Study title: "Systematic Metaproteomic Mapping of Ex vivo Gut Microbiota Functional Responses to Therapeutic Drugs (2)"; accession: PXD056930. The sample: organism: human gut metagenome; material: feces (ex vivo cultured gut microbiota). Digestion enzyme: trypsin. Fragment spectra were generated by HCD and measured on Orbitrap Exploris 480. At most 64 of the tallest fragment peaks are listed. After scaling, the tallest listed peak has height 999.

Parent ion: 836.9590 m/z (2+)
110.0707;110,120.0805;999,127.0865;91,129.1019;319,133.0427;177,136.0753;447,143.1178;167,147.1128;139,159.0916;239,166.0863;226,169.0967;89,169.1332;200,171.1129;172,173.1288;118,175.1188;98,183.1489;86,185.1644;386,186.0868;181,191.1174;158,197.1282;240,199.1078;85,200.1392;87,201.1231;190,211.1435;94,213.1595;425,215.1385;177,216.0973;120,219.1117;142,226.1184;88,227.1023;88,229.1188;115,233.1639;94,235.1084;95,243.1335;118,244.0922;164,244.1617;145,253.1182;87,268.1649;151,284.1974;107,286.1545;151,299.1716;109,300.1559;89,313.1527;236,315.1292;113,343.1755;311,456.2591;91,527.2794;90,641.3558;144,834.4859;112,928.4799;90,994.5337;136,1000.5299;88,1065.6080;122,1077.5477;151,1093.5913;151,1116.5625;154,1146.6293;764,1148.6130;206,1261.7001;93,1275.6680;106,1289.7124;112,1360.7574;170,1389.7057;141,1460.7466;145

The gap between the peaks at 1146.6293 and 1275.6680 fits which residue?
Measured gap 129.0387 versus residue mass 129.0426: a match to glutamate (E).

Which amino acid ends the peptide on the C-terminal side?
It is phenylalanine (F).

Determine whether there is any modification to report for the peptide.
Modifications to report: none.

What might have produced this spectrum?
{"VLANEPVDRVPVAFF": 0.99}

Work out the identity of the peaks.
120.08  immonium F
166.09  y1
185.16  a2
213.16  b2
268.16  int PVA
284.20  b3
299.17  int LAN
313.15  y2
315.13  int ANE
527.28  b5
994.53  b9
1065.61  a10
1093.59  b10
1146.63  y10
1275.67  y11
1289.71  b12
1360.76  b13
1389.71  y12
1460.75  y13

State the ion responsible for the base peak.
The peak at m/z 120.0805 comes from immonium F, that is, the immonium ion of phenylalanine.

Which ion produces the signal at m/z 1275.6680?
m/z: 1275.6680 | Ion: y11 | Description: the last 11 residues (EPVDRVPVAFF), charge 1+